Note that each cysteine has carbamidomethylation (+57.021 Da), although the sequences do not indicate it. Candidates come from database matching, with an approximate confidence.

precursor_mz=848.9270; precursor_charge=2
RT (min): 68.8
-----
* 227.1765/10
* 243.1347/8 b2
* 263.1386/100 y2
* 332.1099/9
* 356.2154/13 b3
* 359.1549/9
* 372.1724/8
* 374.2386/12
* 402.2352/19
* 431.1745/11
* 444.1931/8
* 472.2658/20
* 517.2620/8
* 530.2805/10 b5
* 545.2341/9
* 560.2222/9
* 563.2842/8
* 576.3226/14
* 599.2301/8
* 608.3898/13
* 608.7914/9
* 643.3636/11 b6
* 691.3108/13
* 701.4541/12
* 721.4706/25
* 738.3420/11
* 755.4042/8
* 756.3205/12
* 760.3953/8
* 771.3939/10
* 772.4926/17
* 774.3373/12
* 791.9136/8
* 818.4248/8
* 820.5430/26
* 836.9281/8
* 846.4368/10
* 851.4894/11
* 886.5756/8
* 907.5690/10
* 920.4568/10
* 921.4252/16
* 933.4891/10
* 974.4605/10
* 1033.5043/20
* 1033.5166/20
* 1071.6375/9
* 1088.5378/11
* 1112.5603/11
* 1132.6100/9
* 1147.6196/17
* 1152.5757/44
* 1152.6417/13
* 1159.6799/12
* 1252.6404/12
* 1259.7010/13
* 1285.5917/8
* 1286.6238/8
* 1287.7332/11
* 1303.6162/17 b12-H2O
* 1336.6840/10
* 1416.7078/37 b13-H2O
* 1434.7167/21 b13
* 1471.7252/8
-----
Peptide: IELSSLTQTNM(+15.99)SLPF (more likely than not, 75%)

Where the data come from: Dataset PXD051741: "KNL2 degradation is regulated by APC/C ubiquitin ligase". organism=Arabidopsis thaliana. Sample conditions: extract: IgG bead affinity purification, in-gel tryptic digest. Digest: trypsin. Instrument | maXis.